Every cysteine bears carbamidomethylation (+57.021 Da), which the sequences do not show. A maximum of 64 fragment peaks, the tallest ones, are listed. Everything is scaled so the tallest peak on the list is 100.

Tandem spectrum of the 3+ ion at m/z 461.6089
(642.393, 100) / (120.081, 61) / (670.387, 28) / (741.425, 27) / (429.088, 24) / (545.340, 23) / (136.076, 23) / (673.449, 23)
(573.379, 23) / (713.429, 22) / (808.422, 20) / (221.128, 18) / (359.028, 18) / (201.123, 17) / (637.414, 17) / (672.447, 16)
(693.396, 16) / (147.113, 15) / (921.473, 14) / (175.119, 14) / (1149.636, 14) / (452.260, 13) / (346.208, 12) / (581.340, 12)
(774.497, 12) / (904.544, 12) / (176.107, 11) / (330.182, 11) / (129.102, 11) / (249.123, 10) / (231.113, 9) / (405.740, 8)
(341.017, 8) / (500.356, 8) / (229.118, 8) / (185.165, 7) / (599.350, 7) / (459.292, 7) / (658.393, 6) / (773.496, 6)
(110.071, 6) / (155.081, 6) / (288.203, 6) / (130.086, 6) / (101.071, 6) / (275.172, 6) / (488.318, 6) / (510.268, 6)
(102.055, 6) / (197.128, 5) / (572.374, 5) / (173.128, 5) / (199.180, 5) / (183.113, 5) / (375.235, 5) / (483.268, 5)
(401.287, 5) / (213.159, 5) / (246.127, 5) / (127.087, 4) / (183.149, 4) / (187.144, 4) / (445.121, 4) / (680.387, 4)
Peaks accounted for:
mz,ion
175.119,y(1) +R
375.235,y(3) +IS
488.318,y(4) +I
545.340,y(5) +G
642.393,y(6) +P
713.429,y(7) +A
599.350,b(5)
670.387,b(6) +A
741.425,b(7) +A
127.087,b(2)-NH3 2+
581.340,b(5)-H2O
102.055,Imm-E
Possible sequences:
- RLIESAAPGIISR	99%
Mods: none | Chemical formula: C60H107N19O18 | Monoisotopic mass: 1381.8041 Da | Precursor error: +0.5 ppm | Intensity explained: 30% | Bonds covered: 7 of 12 | Precursor neutral mass: 1381.805 Da | Order taken from the database: R1-S5, I11-S12

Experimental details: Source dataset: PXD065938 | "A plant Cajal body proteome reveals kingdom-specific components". Origin (species): Nicotiana benthamiana. Proteins were proteolysed with trypsin. Fragment m/z values are singly charged equivalents where a charge could be assigned, and as recorded otherwise.